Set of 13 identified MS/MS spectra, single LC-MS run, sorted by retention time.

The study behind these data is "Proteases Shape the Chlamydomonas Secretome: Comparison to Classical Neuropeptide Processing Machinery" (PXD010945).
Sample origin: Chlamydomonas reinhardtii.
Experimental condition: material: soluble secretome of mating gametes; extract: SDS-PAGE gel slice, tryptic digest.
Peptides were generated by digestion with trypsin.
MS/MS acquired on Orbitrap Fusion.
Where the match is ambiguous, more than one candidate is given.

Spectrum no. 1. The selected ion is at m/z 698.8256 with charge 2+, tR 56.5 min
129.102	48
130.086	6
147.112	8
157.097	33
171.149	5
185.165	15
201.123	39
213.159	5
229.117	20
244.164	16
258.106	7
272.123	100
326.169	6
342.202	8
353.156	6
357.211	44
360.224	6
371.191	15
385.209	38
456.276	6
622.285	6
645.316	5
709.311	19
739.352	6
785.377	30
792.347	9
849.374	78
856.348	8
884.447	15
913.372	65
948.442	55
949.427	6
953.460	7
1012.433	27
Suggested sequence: GVDIVGM(+15.99)SDM(+15.99)GGVK (0.99)
Monoisotopic mass: 1395.6374 Da
Protein match: Uncharacterized protein (CHLRE_05g233050v5, A8JG73)
Order taken from the database: G1-V2, D9-M10, G11-V13
Annotation: a2 129.102; y1-NH3 130.086; y1 147.112; b2 157.097; int. IV-CO 185.165; int. DI-CO 201.123; int. IV 213.159; int. DI 229.117; b3 272.123; a4 357.211; y4 360.224; b4 385.209; y6 622.285; y7-CH4SO 645.316; y7 709.311; y9-CH4SO 849.374; y8 856.348; y9 913.372; y10-CH4SO 948.442; y10 1012.433

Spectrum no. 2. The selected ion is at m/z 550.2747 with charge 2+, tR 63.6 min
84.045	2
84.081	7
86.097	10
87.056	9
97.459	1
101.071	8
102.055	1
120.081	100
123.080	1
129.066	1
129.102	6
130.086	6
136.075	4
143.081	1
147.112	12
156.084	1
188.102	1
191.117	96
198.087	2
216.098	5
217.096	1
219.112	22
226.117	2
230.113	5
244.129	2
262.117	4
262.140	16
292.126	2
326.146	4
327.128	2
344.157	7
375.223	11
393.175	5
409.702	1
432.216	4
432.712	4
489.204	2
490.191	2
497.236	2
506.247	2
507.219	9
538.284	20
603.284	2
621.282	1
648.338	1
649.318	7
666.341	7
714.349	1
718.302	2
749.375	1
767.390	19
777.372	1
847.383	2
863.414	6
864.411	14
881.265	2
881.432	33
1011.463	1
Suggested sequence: AFNTQYLDK (0.99)
Monoisotopic mass: 1098.5346 Da
Protein match: proline--tRNA ligase (CHLRE_09g406200v5, A0A2K3DFA0)
Order taken from the database: A1-F2
Annotation: Imm-Q-NH3 84.045; Imm-K-NH3 84.081; Imm-L/I 86.097; Imm-N 87.056; Imm-Q 101.071; Imm-F 120.081; y1-H2O 129.102; y1-NH3 130.086; Imm-Y 136.075; y1 147.112; int. NT-CO 188.102; a2 191.117; int. NT-H2O 198.087; int. NT 216.098; b2 219.112; int. TQ 230.113; y2-H2O 244.129; int. FN 262.117; y2 262.140; int. QY 292.126; int. NTQ-H2O 326.146; int. NTQ 344.157; y3 375.223; int. TQY 393.175; y7-H2O 2+ 432.216; int. NTQY 507.219; y4 538.284; y5-H2O 648.338; y5-NH3 649.318; y5 666.341; y6-H2O 749.375; y6 767.390; y7-NH3 864.411; y7 881.432

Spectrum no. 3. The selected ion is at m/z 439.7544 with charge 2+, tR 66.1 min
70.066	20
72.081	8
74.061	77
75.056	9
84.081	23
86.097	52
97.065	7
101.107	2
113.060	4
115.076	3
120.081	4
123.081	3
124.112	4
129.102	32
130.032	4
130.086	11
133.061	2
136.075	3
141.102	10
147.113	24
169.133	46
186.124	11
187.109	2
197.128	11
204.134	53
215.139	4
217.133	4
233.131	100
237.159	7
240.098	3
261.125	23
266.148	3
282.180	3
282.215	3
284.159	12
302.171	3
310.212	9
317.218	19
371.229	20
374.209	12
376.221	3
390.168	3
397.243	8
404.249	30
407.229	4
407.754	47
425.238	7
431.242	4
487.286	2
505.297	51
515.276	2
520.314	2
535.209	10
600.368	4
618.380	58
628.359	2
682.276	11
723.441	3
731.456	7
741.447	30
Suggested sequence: M(+15.99)LLTSLGK (0.99)
Monoisotopic mass: 877.4943 Da
Protein match: Pherophorin domain-containing protein (CHLRE_09g409901v5, A0A2K3DFJ2)
Order taken from the database: none
Annotation: Imm-T 74.061; Imm-K-NH3 84.081; Imm-L/I 86.097; Imm-K 101.107; y1-H2O 129.102; y1-NH3 130.086; y1 147.113; y2-H2O 186.124; y2-NH3 187.109; b2-CH4SO 197.128; y2 204.134; int. LT 215.139; a2 233.131; b2 261.125; int. LTS-H2O 284.159; int. LTS 302.171; b3-CH4SO 310.212; y3 317.218; b3 374.209; y4 404.249; p-CH4SO 2+ 407.754; p-NH3 2+ 431.242; y5-H2O 487.286; y5 505.297; y6-H2O 600.368; y6 618.380; y7 731.456

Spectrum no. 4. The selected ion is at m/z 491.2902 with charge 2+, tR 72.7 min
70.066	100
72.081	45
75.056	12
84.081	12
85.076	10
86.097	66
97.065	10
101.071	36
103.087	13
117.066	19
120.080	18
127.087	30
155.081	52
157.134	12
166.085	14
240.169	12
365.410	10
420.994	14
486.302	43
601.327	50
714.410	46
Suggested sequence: GPIIDTPIR (0.99)
Monoisotopic mass: 980.5655 Da
Protein match: Uroporphyrinogen decarboxylase (CHLRE_02g076300v5, A0A2K3E068)
Order taken from the database: G1-P2, T6-R9
Annotation: Imm-P 70.066; Imm-L/I 86.097; a2 127.087; b2 155.081; a3 240.169; y4 486.302; y5 601.327; y6 714.410

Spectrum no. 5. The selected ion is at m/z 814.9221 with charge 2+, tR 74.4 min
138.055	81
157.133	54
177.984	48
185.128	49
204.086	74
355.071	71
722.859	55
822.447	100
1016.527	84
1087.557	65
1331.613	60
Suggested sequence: AILDEAGHSAVQVYR (0.90)
Monoisotopic mass: 1627.8318 Da
Order taken from the database: A1-I2, D4-E5, G7-H8, S9-R15
Annotation: a2 157.133; b2 185.128; y13 2+ 722.859; y7 822.447; y9 1016.527; y10 1087.557; y12 1331.613

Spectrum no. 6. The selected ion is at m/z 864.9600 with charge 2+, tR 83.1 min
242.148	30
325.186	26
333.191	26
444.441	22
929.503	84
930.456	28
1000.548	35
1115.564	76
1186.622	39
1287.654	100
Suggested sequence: LQTVTADAPVTALDASR (0.90)
Monoisotopic mass: 1727.9054 Da
Protein match: MYND-type domain-containing protein (CHLRE_12g508450v5, A0A2K3D2R0)
Order taken from the database: L1-Q2, T3-V4, P9-D14, A15-R17
Annotation: b2 242.148; b3-H2O 325.186; y3 333.191; y9 929.503; y10 1000.548; y11 1115.564; y12 1186.622; y13 1287.654

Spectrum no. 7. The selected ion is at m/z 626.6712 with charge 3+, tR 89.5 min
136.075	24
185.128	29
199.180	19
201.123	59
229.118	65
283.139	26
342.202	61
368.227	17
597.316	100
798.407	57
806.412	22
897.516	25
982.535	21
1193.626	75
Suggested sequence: IDLITEPNAISQHDAIK (0.90)
Monoisotopic mass: 1876.9894 Da
Protein match: Elongation factor Tu, chloroplastic (CHLRE_02g098450v5, A8I232)
Order taken from the database: I1-D2, I4-E6, P7-N8, A9-I10, S11-K17
Annotation: int. AI 185.128; a2 201.123; b2 229.118; int. PNA 283.139; b3 342.202; y11 2+ 597.316; y7 798.407; y9 982.535; y11 1193.626

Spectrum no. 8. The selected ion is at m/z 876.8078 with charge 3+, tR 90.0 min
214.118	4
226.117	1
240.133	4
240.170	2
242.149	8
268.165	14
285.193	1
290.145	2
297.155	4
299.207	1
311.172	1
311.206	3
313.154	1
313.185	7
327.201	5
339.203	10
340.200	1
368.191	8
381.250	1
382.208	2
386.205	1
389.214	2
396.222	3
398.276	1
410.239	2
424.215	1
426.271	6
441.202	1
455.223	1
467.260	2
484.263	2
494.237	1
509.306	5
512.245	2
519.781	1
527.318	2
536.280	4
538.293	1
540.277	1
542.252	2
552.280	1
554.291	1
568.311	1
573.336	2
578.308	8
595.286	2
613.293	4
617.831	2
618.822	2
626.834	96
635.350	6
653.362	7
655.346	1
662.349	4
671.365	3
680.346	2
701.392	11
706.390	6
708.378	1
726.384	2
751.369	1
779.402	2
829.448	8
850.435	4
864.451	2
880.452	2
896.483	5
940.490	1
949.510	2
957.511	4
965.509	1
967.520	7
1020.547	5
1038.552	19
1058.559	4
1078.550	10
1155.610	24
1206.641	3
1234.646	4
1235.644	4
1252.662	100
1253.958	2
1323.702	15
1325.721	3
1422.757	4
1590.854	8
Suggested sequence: VAAALTGSPGAAAPAVAPPTQQGAALVDR (0.99)
Monoisotopic mass: 2627.4031 Da
Protein match: Uncharacterized protein (CHLRE_07g326100v5, A8IHS0)
Order taken from the database: V1-A3, G7-S8, P9-A11, P14-A15, G23-A24, A25-L26, D28-R29
Annotation: int. AAA 214.118; int. PGA 226.117; int. AAP 240.133; b3 242.149; int. PAV 268.165; a4 285.193; y2 290.145; int. PGAA 297.155; int. AAAP 311.172; b4 313.185; int. AAAL 327.201; int. APAV 339.203; int. PGAAA 368.191; y3 389.214; a5 398.276; int. PPTQ 424.215; b5 426.271; int. PTQQ 455.223; b6-H2O 509.306; int. PTQQG 512.245; b6 527.318; int. PPTQQ 552.280; y5 573.336; y11 2+ 578.308; y12-H2O 2+ 617.831; y12 2+ 626.834; b8-H2O 653.362; y13 2+ 662.349; b8 671.365; y7 701.392; y8 829.448; b11 896.483; y9-NH3 940.490; b12-H2O 949.510; y9 957.511; b12 967.520; b13-H2O 1020.547; b13 1038.552; y10 1058.559; y11 1155.610; b15 1206.641; y12-H2O 1234.646; y12-NH3 1235.644; y12 1252.662; y13 1323.702; y14 1422.757; y16 1590.854

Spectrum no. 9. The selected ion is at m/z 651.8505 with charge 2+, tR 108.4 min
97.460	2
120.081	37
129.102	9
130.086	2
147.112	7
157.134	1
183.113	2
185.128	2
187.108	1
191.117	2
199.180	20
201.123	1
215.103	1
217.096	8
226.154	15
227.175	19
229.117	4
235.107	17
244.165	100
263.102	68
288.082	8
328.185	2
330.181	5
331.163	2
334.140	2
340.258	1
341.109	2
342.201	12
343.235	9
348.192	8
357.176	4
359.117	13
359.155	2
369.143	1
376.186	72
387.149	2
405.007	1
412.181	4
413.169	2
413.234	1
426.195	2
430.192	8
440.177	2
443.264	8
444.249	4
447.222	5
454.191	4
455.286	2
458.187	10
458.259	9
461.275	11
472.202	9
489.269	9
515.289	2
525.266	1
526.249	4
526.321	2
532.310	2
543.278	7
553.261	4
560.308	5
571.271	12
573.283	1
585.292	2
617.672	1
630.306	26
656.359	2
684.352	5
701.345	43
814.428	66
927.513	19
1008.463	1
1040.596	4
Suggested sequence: FDLILAGDDVPK (0.99)
Monoisotopic mass: 1301.6867 Da
Protein match: Uncharacterized protein (CHLRE_14g623000v5, A0A2K3CY49)
Order taken from the database: F1-D2
Annotation: Imm-F 120.081; y1-H2O 129.102; y1-NH3 130.086; y1 147.112; int. LA-CO 157.134; int. LA 185.128; int. DV-CO 187.108; int. LI-CO 199.180; int. DL-CO 201.123; int. DV 215.103; y2-H2O 226.154; int. LI 227.175; int. DL 229.117; a2 235.107; y2 244.165; b2 263.102; int. GDD 288.082; int. LIL 340.258; int. DLI 342.201; y3 343.235; a3 348.192; int. LAGD 357.176; int. AGDD 359.117; b3 376.186; int. GDDV 387.149; int. DLIL 455.286; y4 458.259; a4 461.275; b4 489.269; y5 573.283; y6 630.306; y7 701.345; y8 814.428; y9 927.513; y10 1040.596

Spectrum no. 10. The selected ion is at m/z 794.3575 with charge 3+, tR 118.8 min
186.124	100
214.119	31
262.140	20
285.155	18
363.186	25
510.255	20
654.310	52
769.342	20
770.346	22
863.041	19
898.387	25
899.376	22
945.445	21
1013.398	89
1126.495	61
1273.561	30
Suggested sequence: NVAAGM(+15.99)TGGLGYFLDEDGSFTDK (0.99)
Monoisotopic mass: 2380.0529 Da
Order taken from the database: N1-V2, A4-G11, G18-S19, D22-K23
Annotation: a2 186.124; b2 214.119; y2 262.140; b3 285.155; y3 363.186; y4 510.255; y6 654.310; y7 769.342; y8 898.387; b11 945.445; y9 1013.398; y10 1126.495; y11 1273.561

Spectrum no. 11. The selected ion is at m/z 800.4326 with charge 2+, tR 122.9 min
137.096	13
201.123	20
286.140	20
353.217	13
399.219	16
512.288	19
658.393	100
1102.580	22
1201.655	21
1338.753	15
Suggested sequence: EVGLVDDLTPGPFLK (0.90)
Monoisotopic mass: 1598.8556 Da
Protein match: ATP-dependent Clp protease proteolytic subunit (CHLRE_06g299650v5, A8INX1)
Order taken from the database: E1-G3, D6-T9, P10-K15
Annotation: a2 201.123; b3 286.140; b4 399.219; int. PGPFL 512.288; y6 658.393; y10 1102.580; y11 1201.655

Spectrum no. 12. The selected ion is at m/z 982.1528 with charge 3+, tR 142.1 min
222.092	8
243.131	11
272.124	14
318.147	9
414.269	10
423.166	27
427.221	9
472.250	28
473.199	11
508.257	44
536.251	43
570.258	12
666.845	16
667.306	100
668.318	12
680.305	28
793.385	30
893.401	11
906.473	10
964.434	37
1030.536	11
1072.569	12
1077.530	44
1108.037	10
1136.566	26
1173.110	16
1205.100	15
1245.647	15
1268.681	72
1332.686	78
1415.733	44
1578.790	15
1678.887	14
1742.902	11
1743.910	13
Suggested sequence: AFM(+15.99)GLPPPPYDPEALPVTEIITM(+15.99)QER (0.90)
Monoisotopic mass: 2943.4398 Da
Protein match: Uncharacterized protein (CHLRE_16g665200v5, A8JF88)
Order taken from the database: A1-G4, P8-D11, P12-L15, P16-V17, T18-E19, T22-R26
Annotation: int. M(+15.99)GL 318.147; b4 423.166; int. PVTE 427.221; a5 508.257; b5 536.251; int. PPPYD 570.258; y11 2+ 666.845; int. PPPPYD 667.306; y5 680.305; y6 793.385; y7 906.473; y9-CH4SO 1072.569; y19 2+ 1108.037; y9 1136.566; y21-CH4SO 2+ 1173.110; y21 2+ 1205.100; y11-CH4SO 1268.681; y11 1332.686; y15 1742.902; y15 13C 1743.910

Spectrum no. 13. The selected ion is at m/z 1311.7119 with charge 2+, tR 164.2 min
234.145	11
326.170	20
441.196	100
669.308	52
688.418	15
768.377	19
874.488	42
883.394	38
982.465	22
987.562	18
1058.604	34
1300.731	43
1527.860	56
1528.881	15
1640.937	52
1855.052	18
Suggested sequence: VDPLDDIDVINLELALADLEVISK (0.90)
Monoisotopic mass: 2621.4051 Da
Protein match: Obg-like ATPase 1 (CHLRE_13g562150v5, A0A2K3CYZ7)
Order taken from the database: V1-I7, N11-L12, E13-L14, A17-D18, L19-I22, S23-K24
Annotation: y2 234.145; int. DPL 326.170; int. DPLD 441.196; int. PLDDID 669.308; y6 688.418; b7 768.377; y8 874.488; b8 883.394; b9 982.465; y9 987.562; y10 1058.604; y12 1300.731; y14 1527.860; y15 1640.937; y17 1855.052